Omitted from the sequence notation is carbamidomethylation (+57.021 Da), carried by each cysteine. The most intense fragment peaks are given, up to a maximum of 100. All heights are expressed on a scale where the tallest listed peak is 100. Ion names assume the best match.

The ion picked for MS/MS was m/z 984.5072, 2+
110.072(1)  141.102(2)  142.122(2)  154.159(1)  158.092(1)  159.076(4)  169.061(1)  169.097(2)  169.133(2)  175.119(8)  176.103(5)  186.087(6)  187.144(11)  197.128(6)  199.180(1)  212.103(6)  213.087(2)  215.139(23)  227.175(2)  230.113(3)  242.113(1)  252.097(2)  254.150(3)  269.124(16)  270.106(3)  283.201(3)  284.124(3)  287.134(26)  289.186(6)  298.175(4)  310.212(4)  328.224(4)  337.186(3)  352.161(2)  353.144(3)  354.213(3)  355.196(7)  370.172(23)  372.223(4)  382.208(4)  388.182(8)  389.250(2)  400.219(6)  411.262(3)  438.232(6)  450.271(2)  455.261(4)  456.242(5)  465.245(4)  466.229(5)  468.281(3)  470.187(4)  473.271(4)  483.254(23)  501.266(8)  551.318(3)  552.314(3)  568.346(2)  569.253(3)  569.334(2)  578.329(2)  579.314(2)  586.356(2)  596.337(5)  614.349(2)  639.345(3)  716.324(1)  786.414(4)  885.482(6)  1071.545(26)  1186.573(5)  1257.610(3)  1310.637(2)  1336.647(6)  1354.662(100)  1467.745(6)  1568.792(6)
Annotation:
175.119: y1
389.250: y3
552.314: y4
639.345: y5
786.414: y6
885.482: y7
1071.545: y9
1186.573: y10
1257.610: y11
1354.662: y12
1467.745: y13
1568.792: y14
215.139: b2
400.219: b4
501.266: b5
614.349: b6
158.092: y1-NH3
372.223: y3-NH3
1336.647: y12-H2O
197.128: b2-H2O
254.150: b3-H2O
382.208: b4-H2O
483.254: b5-H2O
596.337: b6-H2O
187.144: a2
473.271: a5
586.356: a6
141.102: int(PA-CO)
159.076: int(TG)
169.097: int(PA)
186.087: int(GQ)
212.103: int(QT-H2O)
230.113: int(QT)
269.124: int(TGQ-H2O)
284.124: int(PAD)
287.134: int(TGQ)
388.182: int(TGQT)
470.187: int(PADGE)
569.253: int(PADGEV)
Candidate peptides:
#1 ITGQTIPADGEVFSYTLR | very strong, 99%
Modified residues: none
Chemical formula: C88H138N22O29
Calculated mass: 1967.0000 Da
Intensity explained: 73%
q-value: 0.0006
Measured neutral mass: 1967.000 Da
Residues whose order the peaks leave open: I1-T2, G3-Q4, G10-E11, T16-L17

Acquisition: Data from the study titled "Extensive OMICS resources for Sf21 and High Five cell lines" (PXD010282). Organisms in this study: Spodoptera frugiperda and Trichoplusia ni. Sample details: strain: Sf21; material: cells; extract: tryptic peptides, high pH reversed-phase prefractionated; method: MaxQuant Andromeda peak list, HCD FTMS. The proteins had been digested by trypsin. Note that fragments of known charge are reported as if singly charged.